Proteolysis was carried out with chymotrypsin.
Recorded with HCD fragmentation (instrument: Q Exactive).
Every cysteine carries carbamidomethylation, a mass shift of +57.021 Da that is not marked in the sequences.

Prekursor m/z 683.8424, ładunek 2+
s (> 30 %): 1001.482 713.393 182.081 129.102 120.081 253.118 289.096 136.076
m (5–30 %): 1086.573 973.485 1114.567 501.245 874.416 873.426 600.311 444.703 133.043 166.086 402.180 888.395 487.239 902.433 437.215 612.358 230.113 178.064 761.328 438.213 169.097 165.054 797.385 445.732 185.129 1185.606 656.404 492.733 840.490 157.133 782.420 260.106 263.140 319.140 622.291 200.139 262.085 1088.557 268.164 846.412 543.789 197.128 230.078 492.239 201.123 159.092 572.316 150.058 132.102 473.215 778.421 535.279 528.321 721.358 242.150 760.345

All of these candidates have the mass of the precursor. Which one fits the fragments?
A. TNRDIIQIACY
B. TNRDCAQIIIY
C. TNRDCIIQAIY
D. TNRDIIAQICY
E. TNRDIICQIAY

Selected: E, TNRDIICQIAY. Tally of matched b and y ions: 4 for A, 2 for B, 7 for C, 4 for D and 10 for E.

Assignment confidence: secure
Interpreted peaks:
y1+: 182.081
y2+: 253.118
b5+: 600.311
b6+: 713.393
b7+: 873.426
b7++: 437.215
b8+: 1001.482
b8++: 501.245
b9+: 1114.567
b10+: 1185.606
b8-H2O++: 492.239
b8-NH3++: 492.733
a5+: 572.316
a8+: 973.485
a9+: 1086.573
int. IA-CO: 157.133
int. IA: 185.129
int. QI: 242.150
int. CQ: 289.096
int. ICQ: 402.180
int. CQIA: 473.215
imm. C(cam): 133.043
imm. Y: 136.076